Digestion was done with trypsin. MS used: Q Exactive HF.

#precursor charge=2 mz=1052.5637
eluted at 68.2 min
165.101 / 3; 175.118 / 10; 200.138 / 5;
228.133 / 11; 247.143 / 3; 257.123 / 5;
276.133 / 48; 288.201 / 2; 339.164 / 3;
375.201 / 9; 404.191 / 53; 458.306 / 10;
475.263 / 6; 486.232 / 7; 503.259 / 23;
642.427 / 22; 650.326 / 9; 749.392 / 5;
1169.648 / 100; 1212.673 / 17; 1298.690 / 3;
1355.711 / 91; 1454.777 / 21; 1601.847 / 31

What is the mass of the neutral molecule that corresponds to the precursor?
Mass (neutral) 2103.113 Da, computed as (m/z − 1.00728) × 2.

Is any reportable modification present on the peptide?
No, none to report.

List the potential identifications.
FQQVFVGEPSVEDAIGILR
Estimated probability: 99%
Other contenders: none in contention

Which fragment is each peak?
y_11 1169.648, y_13 1355.711, b_3 404.191, b_2 276.133, y_15 1601.847, b_4 503.259, y_6 642.427, y_14 1454.777, QV internal 228.133, y_4 458.306, y_1 175.118, b_5 650.326, QVF internal 375.201, b_4-NH3 486.232, a_4 475.263, b_6 749.392, QV-CO internal 200.138, QQ internal 257.123, y_12 1298.690, VF internal 247.143, y_2 288.201